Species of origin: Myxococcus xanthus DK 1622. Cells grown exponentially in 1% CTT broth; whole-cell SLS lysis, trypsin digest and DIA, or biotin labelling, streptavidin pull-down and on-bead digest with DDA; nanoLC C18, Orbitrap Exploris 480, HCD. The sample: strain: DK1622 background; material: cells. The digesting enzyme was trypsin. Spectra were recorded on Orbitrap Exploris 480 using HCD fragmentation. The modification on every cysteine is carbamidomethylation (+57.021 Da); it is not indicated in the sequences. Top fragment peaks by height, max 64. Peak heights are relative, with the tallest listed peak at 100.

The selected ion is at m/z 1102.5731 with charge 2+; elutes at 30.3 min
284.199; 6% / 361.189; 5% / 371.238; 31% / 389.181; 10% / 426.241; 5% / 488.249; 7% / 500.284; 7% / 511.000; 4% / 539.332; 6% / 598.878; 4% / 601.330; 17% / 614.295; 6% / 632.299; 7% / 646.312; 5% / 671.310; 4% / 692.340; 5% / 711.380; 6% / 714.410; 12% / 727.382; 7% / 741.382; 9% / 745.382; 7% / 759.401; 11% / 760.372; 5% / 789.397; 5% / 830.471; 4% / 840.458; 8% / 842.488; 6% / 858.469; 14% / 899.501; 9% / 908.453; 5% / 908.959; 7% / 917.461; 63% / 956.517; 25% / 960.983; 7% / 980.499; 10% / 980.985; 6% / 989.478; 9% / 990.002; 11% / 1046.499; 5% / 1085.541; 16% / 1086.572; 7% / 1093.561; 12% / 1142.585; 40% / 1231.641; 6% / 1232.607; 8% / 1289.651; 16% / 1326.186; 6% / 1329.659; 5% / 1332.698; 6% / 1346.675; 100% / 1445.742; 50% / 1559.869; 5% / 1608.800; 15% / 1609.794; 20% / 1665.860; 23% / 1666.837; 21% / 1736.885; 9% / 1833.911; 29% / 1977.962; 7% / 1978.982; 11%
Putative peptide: LIGSPAGYVGFGEGGQLTEPVR [high]
Chemical formula: C99H154N26O31; Mass error: +2.0 ppm; Intensity explained: 76%; Bond coverage: 17 of 21; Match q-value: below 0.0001; Taxon: Myxococcus xanthus; Neutral mass: 2203.132 Da; Residues the ladder does not order: A6-G7, P20-R22
Annotated peaks:
mz,ion
284.199,b3
361.189,internal VGFG
371.238,y3
389.181,internal PAGY
488.249,internal PAGYV
500.284,y4
601.330,y5
714.410,y6
741.382,b8-H2O
759.401,b8
840.458,b9-H2O
842.488,y7
858.469,b9
899.501,y8
908.453,y18-H2O++
908.959,y18-NH3++
917.461,y18++
956.517,y9
960.983,y19++
980.499,y20-H2O++
980.985,y20-NH3++
989.478,y20++
1085.541,y10
1093.561,prec-H2O++
1142.585,y11
1289.651,y12
1329.659,y13-NH3
1346.675,y13
1445.742,y14
1608.800,y15
1609.794,y15 isotope
1736.885,y17
1833.911,b19
1977.962,y20